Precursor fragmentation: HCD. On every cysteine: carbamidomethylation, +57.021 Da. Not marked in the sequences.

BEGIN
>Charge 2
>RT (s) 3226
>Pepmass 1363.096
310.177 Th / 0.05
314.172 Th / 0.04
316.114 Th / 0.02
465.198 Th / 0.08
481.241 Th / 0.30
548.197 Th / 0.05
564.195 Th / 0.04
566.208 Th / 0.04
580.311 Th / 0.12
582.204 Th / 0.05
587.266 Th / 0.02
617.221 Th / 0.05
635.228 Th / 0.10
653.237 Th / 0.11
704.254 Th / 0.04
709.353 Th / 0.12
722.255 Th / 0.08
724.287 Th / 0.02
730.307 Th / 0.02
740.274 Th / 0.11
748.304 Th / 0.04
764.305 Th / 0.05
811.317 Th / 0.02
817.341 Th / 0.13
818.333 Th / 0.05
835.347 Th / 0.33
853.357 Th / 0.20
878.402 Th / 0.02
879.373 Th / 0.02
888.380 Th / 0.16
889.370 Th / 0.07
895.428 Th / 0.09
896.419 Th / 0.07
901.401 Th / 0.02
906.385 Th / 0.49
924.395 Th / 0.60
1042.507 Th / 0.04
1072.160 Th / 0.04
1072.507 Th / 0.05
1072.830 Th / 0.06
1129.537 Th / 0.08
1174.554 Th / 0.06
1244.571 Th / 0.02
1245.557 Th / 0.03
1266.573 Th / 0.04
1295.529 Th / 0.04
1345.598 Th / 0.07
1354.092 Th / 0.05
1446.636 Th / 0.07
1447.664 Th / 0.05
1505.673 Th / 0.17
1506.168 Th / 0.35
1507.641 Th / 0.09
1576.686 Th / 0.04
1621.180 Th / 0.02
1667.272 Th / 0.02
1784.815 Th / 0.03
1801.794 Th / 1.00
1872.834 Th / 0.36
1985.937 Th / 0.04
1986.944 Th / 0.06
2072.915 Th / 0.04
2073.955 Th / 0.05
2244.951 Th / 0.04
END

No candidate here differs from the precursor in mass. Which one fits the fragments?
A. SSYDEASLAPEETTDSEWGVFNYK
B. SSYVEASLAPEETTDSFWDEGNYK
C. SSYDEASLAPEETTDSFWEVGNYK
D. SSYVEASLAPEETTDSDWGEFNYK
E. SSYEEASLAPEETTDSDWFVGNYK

Which one? C, SSYDEASLAPEETTDSFWEVGNYK. Matched b and y ions per candidate: 17 for A, 3 for B, 21 for C, 1 for D and 4 for E.

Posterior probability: 99%
Marked peaks: [(1801.79, "y15"), (924.40, "b9"), (906.39, "b9-18"), (1872.83, "y16"), (835.35, "b8-18"), (481.24, "y4"), (853.36, "b8"), (709.35, "y6"), (580.31, "y5"), (653.24, "b6"), (740.27, "b7"), (635.23, "b6-18"), (895.43, "y7"), (1129.54, "y9"), (722.26, "b7-18"), (1345.60, "y11"), (1446.64, "y12"), (1986.94, "y17 iso1"), (1072.51, "y19^2"), (310.18, "y2"), (1354.09, "prec-18^2"), (582.20, "b5"), (564.20, "b5-18"), (1042.51, "y8"), (2244.95, "b20"), (1985.94, "y17"), (316.11, "DEA internal"), (878.40, "y7-17"), (901.40, "y15^2"), (1244.57, "y10")]